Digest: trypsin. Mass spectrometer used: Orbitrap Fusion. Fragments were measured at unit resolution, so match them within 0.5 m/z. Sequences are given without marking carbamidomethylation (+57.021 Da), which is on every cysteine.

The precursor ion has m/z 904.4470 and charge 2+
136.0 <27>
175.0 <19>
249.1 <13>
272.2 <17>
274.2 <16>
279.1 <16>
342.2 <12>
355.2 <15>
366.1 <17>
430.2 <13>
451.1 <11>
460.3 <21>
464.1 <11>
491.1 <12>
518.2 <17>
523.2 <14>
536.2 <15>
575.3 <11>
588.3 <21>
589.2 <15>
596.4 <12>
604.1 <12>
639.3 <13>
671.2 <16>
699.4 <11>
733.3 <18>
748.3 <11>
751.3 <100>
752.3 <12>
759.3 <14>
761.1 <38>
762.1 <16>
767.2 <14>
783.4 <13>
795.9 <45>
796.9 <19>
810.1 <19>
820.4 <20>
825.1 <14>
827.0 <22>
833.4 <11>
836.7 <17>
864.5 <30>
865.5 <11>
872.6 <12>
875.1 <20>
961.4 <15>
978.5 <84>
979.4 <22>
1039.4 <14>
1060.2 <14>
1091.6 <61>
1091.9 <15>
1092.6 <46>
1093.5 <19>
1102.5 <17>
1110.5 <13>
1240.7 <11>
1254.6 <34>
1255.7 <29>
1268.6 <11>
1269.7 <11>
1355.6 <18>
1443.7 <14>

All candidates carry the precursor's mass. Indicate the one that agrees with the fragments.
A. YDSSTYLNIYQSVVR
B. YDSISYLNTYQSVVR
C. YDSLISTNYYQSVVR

Selected: A, YDSSTYLNIYQSVVR. In terms of matched b and y ions, the counts are 12 for A, 7 for B and 7 for C.

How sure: secure
Ion assignments:
  175.0 y1
  274.2 y2
  279.1 b2
  355.2 y3-18
  366.1 b3
  460.3 y4
  536.2 b5-18
  588.3 y5
  733.3 y6-18
  751.3 y6
  752.3 y6 M+1
  864.5 y7
  865.5 y7 M+1
  961.4 y8-17
  978.5 y8
  979.4 y8 M+1
  1039.4 b9-18
  1091.6 y9
  1254.6 y10
  1255.7 y10 M+1
  1355.6 y11